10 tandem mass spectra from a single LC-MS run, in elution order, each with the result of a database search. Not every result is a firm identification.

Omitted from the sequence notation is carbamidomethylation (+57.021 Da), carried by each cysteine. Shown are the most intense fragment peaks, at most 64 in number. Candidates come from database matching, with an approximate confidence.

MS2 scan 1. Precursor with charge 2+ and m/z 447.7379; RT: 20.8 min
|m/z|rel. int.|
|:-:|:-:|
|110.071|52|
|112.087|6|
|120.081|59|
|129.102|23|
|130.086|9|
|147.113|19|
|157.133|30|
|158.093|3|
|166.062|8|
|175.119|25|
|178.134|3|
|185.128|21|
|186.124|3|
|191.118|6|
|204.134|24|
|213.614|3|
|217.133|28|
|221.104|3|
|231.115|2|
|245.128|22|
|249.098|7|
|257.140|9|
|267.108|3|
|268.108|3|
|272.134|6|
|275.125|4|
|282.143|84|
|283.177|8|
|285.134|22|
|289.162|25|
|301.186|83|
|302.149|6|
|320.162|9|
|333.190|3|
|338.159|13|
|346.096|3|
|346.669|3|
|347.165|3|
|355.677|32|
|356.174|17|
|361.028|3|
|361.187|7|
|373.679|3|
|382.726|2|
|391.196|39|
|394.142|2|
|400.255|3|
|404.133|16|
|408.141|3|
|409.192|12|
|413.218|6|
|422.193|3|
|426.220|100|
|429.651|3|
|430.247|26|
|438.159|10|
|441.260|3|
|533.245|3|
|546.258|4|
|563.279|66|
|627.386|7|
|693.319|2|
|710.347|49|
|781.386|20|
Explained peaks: 426.220 [y3] | 282.143 [y4^2] | 563.279 [y4] | 120.081 [imm. F] | 110.071 [imm. H] | 710.347 [y5] | 391.196 [y6^2] | 355.677 [y5^2] | 157.133 [a2] | 289.162 [y2] | 175.119 [y1] | 285.134 [internal-FH] | 185.128 [b2] | 781.386 [y6] | 356.174 [internal-AFH] | 409.192 [y3-NH3] | 257.140 [internal-FH-CO] | 272.134 [y2-NH3] | 112.087 [imm. R-NH3] | 275.125 [internal-HH] | 546.258 [y4-NH3] | 422.193 [internal-FHH] | 158.093 [y1-NH3] | 347.165 [y5-NH3^2] | 693.319 [y5-NH3]
Candidate: LAFHHNR (almost certain, 98%)
Calculated monoisotopic mass: 893.4620 Da
Mass error: -0.9 ppm

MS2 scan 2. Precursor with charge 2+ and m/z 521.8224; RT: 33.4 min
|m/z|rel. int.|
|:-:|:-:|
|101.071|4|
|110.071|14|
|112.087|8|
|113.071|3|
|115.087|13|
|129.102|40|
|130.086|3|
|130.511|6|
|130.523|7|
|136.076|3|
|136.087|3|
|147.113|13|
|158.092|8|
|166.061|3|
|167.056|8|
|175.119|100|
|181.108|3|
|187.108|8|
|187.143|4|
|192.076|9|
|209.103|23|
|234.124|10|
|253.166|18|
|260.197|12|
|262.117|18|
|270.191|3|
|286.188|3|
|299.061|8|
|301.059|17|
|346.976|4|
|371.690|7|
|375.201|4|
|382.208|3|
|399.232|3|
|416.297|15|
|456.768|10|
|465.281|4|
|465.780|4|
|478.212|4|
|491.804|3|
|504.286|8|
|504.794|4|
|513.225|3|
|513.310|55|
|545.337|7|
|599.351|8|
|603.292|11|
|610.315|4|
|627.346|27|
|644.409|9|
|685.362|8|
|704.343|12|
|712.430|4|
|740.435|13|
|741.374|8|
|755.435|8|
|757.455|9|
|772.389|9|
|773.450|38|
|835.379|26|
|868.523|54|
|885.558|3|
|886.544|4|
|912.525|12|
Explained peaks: 175.119 [y1] | 513.310 [p-NH3^2] | 868.523 [b7] | 773.450 [y6] | 627.346 [b5] | 253.166 [b2-NH3] | 416.297 [y3] | 740.435 [b6] | 912.525 [y7-NH3] | 456.768 [y7-NH3^2] | 644.409 [y5] | 755.435 [y6-H2O] | 599.351 [a5] | 158.092 [y1-NH3] | 112.087 [imm. R-NH3] | 545.337 [y4] | 712.430 [a6] | 465.780 [y7^2 iso1] | 610.315 [b5-NH3] | 465.281 [y7^2] | 270.191 [b2] | 286.188 [y2-NH3] | 399.232 [b3] | 382.208 [b3-NH3]
Candidate: IREVELKR (almost certain, 98%)
Calculated monoisotopic mass: 1041.6295 Da
Mass error: +0.7 ppm

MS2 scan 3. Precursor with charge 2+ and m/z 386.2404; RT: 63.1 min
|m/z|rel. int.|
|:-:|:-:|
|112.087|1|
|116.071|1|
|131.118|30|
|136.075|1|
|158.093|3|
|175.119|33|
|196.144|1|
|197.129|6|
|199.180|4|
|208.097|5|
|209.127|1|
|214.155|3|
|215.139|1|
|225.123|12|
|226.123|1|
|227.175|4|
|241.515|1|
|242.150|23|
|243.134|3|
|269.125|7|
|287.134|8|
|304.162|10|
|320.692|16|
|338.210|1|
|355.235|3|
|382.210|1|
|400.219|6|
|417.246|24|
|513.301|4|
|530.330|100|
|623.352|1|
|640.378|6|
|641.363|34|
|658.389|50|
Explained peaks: 530.330 [y4] | 658.389 [y6] | 641.363 [y6-NH3] | 175.119 [y1] | 417.246 [y3] | 242.150 [b3] | 320.692 [y6-H2O^2] | 225.123 [internal-IE-H2O] | 640.378 [y6-H2O] | 400.219 [y3-NH3] | 513.301 [y4-NH3] | 214.155 [a3] | 243.134 [internal-IE] | 355.235 [b4] | 158.093 [y1-NH3] | 112.087 [imm. R-NH3] | 215.139 [internal-IE-CO]
Candidate: LAGIELR (less likely, 30%); IAGLELR (less likely, 30%)
I/L variants: identical fragment masses.

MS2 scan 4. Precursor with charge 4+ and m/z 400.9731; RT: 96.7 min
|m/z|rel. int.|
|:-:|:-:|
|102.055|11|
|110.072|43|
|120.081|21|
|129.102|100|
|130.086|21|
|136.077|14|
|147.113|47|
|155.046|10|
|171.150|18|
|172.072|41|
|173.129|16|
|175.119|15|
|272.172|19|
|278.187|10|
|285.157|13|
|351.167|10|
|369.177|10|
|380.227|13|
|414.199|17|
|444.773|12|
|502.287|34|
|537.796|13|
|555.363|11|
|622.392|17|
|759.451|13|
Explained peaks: 129.102 [y1-H2O] | 147.113 [y1] | 110.072 [imm. H] | 130.086 [y1-NH3] | 120.081 [imm. F] | 414.199 [b4] | 622.392 [y5] | 380.227 [y6^2] | 759.451 [y6] | 537.796 [y9^2] | 285.157 [b3] | 102.055 [imm. E]
Candidate: IGNELDTVHFSLKK (highly likely, 90%)
Calculated monoisotopic mass: 1599.8621 Da
Mass error: +0.8 ppm

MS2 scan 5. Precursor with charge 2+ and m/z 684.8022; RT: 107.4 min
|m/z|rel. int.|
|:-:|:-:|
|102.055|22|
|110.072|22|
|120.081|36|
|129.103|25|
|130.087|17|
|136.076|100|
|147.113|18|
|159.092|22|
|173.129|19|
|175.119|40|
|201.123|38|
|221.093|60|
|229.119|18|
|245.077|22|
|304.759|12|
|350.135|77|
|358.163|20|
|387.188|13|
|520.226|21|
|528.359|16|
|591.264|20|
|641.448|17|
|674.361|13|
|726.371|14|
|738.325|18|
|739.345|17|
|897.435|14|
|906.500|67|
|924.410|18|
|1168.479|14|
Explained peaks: 201.123 [b2] | 120.081 [imm. F] | 129.103 [y1-H2O] | 102.055 [imm. E] | 159.092 [imm. W] | 520.226 [y4] | 591.264 [y5] | 173.129 [a2] | 924.410 [y7] | 738.325 [y6] | 147.113 [y1] | 130.087 [y1-NH3] | 1168.479 [y9] | 387.188 [y3-H2O]
Candidate: LSDEWFADEEK (almost certain, 98%)
Calculated monoisotopic mass: 1367.5881 Da
Mass error: +1.3 ppm

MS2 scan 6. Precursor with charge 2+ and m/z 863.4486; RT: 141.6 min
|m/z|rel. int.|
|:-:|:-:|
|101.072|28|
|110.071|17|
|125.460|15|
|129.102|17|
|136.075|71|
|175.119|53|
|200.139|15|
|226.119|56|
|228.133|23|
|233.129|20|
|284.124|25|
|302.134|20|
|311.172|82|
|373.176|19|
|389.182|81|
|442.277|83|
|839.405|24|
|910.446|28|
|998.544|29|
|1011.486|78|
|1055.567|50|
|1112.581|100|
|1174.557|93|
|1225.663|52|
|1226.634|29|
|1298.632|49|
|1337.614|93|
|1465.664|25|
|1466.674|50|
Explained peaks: none
Candidate: not identified

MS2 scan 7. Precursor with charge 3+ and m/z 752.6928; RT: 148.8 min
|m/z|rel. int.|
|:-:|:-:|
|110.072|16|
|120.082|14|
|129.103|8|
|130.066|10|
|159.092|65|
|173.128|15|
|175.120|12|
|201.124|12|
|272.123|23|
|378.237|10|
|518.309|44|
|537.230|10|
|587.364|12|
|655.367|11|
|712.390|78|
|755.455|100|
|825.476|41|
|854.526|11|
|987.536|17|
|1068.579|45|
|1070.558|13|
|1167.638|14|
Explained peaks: none
Candidate: no confident match

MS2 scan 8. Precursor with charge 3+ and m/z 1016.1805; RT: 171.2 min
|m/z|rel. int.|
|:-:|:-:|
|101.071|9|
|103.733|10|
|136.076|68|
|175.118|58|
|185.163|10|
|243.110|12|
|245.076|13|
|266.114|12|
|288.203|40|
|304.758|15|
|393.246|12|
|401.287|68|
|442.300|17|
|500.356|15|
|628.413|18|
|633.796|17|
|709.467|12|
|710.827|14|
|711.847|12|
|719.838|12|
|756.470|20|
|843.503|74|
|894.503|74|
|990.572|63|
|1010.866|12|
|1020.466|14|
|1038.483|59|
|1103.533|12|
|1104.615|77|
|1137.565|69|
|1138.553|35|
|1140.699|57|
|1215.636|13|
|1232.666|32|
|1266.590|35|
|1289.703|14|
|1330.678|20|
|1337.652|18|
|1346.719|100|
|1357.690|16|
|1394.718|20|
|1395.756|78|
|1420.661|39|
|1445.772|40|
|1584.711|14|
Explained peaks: 1346.719 [y11] | 1104.615 [y9] | 843.503 [y7] | 401.287 [y3] | 136.076 [imm. Y] | 990.572 [y8] | 175.118 [y1] | 288.203 [y2] | 1232.666 [y10] | 756.470 [y6] | 628.413 [y5] | 500.356 [y4] | 1020.466 [b19-NH3^2] | 1215.636 [y10-NH3] | 243.110 [internal-NQ] | 101.071 [imm. Q]
Candidate: DDINSAHSLAVEATYINQNFSQQVLLR (highly likely, 90%)
Calculated monoisotopic mass: 3045.5156 Da
Mass error: +1.3 ppm

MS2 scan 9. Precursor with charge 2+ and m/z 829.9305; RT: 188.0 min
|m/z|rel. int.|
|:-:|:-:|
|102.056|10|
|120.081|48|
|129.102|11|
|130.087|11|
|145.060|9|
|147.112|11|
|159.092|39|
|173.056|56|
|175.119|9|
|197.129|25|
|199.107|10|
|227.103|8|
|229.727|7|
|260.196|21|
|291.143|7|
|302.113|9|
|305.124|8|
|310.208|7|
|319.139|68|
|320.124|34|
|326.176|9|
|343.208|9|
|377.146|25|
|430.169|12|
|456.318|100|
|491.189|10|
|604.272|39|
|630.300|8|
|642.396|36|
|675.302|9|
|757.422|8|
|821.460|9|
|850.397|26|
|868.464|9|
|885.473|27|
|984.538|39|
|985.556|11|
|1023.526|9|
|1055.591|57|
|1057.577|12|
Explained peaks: none
Candidate: no confident match

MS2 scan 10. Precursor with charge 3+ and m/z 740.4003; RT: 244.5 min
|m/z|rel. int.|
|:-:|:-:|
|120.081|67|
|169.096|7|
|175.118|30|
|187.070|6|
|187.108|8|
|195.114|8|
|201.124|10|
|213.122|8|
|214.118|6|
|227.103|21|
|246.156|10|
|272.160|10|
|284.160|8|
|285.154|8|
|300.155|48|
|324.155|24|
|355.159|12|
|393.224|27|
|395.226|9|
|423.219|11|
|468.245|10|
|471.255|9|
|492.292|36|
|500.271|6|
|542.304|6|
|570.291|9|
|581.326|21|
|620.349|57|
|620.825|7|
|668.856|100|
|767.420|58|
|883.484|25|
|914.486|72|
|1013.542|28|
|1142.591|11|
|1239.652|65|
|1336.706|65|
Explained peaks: none
Candidate: no peptide assigned

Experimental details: The enzyme used for digestion was trypsin. Analysis was carried out on Q Exactive.